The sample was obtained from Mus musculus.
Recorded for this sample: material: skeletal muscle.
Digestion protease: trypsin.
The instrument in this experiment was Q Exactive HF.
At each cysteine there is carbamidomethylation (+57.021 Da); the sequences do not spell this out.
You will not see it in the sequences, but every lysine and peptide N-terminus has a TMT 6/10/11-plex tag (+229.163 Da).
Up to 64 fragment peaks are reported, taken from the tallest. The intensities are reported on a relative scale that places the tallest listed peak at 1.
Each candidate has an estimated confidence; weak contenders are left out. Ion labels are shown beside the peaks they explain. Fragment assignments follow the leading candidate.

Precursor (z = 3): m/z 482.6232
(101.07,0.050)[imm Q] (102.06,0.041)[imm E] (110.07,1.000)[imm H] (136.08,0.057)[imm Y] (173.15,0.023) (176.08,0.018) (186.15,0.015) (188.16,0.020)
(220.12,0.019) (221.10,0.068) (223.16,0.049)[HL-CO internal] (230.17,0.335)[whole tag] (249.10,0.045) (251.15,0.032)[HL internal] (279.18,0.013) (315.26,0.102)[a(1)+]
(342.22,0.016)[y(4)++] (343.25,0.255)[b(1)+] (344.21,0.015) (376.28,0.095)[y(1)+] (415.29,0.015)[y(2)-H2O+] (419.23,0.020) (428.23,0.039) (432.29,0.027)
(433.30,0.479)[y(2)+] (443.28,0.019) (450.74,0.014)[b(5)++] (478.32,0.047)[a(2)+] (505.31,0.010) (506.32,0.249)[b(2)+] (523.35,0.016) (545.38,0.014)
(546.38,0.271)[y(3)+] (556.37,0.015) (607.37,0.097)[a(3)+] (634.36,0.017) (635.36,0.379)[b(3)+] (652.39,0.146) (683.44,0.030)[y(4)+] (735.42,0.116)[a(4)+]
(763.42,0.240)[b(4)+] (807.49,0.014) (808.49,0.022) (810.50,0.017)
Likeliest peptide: LYEQHLGK (prob. 0.99)
Modified residues: only the fixed ones; Chemical formula: C61[13C]8H110N14[15N]2O17; Calculated monoisotopic mass: 1444.8444 Da; Explained intensity: 87%; Precursor neutral mass: 1444.848 Da; Order taken from the database: none